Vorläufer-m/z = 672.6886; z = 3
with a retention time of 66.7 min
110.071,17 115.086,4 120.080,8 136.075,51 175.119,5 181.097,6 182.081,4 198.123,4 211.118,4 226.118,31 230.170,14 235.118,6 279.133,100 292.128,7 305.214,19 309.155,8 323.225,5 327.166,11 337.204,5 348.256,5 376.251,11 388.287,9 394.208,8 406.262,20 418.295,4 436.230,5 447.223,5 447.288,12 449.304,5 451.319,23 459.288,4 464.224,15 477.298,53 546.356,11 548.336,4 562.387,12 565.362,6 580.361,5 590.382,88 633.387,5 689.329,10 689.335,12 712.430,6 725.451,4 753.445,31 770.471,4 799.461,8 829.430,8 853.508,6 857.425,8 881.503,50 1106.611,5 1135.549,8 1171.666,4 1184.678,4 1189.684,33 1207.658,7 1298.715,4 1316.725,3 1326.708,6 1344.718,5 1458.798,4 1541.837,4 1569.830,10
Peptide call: (tmtpro)-TAIYQPQTHPQPAPY, firm, 99%
Modified residues: a TMTpro tag on the N-terminus
Share of listed intensity explained: 72%
Bond coverage: 11 of 14
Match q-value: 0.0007
Protein: Fibronectin (Fn1, P11276)
Organism: Mus musculus
Precursor neutral mass: 2015.044 Da
Stretches of unproven order: P6-Q7, P10-Q11, P12-A13
Fragment assignments:
110.071	H immonium
136.075	Y immonium
182.081	y1
198.123	internal QP-CO
226.118	internal QP
235.118	internal HP
279.133	y2
292.128	internal YQ
305.214	intact tag
309.155	internal PQT-H2O
327.166	internal PQT
394.208	internal PQPA
406.262	b1
447.223	y4
449.304	a2
459.288	b2-H2O
464.224	internal PQTH
477.298	b2
562.387	a3
590.382	b3
689.335	internal PQTHPQ
725.451	a4
753.445	b4
853.508	a5
881.503	b5
1106.611	b7
1135.549	y10
1207.658	b8
1316.725	a9
1326.708	b9-H2O
1344.718	b9
1541.837	a11
1569.830	b11

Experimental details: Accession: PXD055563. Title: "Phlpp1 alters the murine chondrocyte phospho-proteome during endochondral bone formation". The analysed material came from Mus musculus. The sample: material: chondrocytes; extract: total protein (unenriched); fraction: 03. Enzyme: trypsin. Recorded on Orbitrap Fusion Lumos.